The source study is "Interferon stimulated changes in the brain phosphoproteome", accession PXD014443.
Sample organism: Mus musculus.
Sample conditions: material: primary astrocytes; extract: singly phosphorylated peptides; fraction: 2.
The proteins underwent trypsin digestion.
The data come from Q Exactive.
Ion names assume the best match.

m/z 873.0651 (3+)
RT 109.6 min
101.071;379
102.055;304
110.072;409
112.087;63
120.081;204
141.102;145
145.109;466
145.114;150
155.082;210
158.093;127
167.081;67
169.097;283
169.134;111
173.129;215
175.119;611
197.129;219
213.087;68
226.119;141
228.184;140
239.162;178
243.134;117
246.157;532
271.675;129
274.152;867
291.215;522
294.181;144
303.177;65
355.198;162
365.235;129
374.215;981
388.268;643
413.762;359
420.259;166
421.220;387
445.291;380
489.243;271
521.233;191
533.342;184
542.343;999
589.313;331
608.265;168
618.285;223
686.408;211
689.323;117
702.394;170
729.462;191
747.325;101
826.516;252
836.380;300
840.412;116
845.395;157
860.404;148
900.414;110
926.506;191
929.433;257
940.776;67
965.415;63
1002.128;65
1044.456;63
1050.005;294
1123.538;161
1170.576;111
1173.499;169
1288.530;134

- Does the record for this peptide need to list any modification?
  Yes, specifically an iTRAQ 4-plex tag on the N-terminus, an iTRAQ 4-plex tag on K8 and phosphorylation on S12.

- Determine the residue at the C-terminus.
  The residue is arginine (R).

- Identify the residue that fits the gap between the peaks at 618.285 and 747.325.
  Difference 129.040, in line with glutamate (E) (residue mass 129.043).

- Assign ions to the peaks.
  175.119,y1+ +R
303.177,y2+ +Q
374.215,y3+ +A
489.243,y4+ +D
618.285,y5+ +E
747.325,y6+ +E
860.404,y7+ +L
274.152,b1+ +[+144.1021]-E
421.220,b2+ +F
589.313,b4+ +PA
702.394,b5+ +L
158.093,y1-NH3+
929.433,y8-H3PO4+
1044.456,y9-H3PO4+
1173.499,y10-H3PO4+
1288.530,y11-H3PO4+
1050.005,y17-H3PO4++
1123.538,y18-H3PO4++
246.157,a1+
840.412,parent-H3PO4+++
101.071,imm. Q
102.055,imm. E
112.087,imm. R-NH3
120.081,imm. F
145.109,whole tag

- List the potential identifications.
  [+144.1021]-EFPALEQK[+144.1021]DEDS[+79.9663]LEEDAQR
Estimated confidence: almost certain
Other candidates: none close